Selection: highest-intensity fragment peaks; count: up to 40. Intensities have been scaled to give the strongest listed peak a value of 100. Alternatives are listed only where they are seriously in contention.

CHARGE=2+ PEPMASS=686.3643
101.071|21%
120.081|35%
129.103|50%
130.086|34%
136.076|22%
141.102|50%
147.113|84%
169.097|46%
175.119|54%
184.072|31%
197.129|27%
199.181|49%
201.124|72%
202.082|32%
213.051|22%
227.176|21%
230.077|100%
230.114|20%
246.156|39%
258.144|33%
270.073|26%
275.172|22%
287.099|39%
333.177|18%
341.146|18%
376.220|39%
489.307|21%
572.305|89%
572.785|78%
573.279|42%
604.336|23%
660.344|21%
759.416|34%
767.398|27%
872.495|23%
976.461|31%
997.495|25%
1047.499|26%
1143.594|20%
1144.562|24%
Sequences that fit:
1. ILPAGDQTEIGEK as its M+1 isotope: very likely
Modified residues: none | Elemental formula: C59H99N15O22 | Matched intensity: 33% | Measured neutral mass: 1370.714 Da (M+1 peak)
Interpreted peaks: 147.113 -> y1, 333.177 -> y3, 976.461 -> y9, 1047.499 -> y10, 1144.562 -> y11, 572.785 -> y11++, 227.176 -> b2, 129.103 -> y1-H2O, 130.086 -> y1-NH3, 258.144 -> y2-H2O, 199.181 -> a2, 341.146 -> int. PAGD, 101.071 -> immonium Q

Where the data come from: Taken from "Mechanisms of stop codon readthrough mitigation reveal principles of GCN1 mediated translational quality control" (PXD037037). Species in the dataset: Caenorhabditis elegans and Homo sapiens. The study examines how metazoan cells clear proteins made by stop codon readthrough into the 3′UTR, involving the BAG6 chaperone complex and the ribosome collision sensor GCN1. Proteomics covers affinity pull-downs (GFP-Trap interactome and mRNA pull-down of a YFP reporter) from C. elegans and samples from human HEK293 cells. Proteins were subjected to digestion with trypsin. Spectra from Q Exactive HF, fragmentation method HCD.